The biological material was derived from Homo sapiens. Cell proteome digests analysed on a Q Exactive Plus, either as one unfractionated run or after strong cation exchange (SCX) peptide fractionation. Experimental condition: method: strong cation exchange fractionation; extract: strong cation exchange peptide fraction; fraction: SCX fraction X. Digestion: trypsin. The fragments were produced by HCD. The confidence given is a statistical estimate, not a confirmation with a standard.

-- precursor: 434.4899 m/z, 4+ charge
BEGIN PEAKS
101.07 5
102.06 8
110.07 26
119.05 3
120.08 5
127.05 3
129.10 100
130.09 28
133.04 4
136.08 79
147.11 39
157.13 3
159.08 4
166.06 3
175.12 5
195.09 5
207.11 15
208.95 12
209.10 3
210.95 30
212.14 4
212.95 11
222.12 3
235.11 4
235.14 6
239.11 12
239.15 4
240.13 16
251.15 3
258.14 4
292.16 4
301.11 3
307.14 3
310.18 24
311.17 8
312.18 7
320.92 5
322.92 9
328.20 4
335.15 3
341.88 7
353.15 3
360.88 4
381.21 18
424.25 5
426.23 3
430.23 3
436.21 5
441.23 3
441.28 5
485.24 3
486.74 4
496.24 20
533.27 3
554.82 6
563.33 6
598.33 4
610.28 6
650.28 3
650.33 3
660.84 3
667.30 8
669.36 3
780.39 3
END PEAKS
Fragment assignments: y1 +K 147.11, y2 +Y 310.18, y3 +A 381.21, y4 +D 496.24, y5 +N 610.28, y6 +G 667.30, y7 +L 780.39, b3 +KQA 328.20, b4 +L 441.28, b10++ 563.33, y1-H2O 129.10, y1-NH3 130.09, y2-H2O 292.16, y6-NH3 650.28, b2-H2O 239.15, b2-NH3 240.13, b2-H2O++ 120.08, b3-NH3 311.17, b4-NH3 424.25, b4-H2O++ 212.14, b10-NH3++ 554.82, b12-NH3++ 669.36, p-NH3++++ 430.23, internal AY-CO 207.11, internal AY 235.11, internal KE 258.14, internal NDA 301.11, immonium Q 101.07, immonium E 102.06, immonium Y 136.08
Peptide candidates:
  KQALKEKELGNDAYK	firm, 99%
Modified residues: none | Precursor mass error: -0.4 ppm | Share of listed intensity explained: 68% | Bond coverage: 9 of 14 | Taxon: Homo sapiens | Order not fixed by the main ion series: K1-A3, K5-E8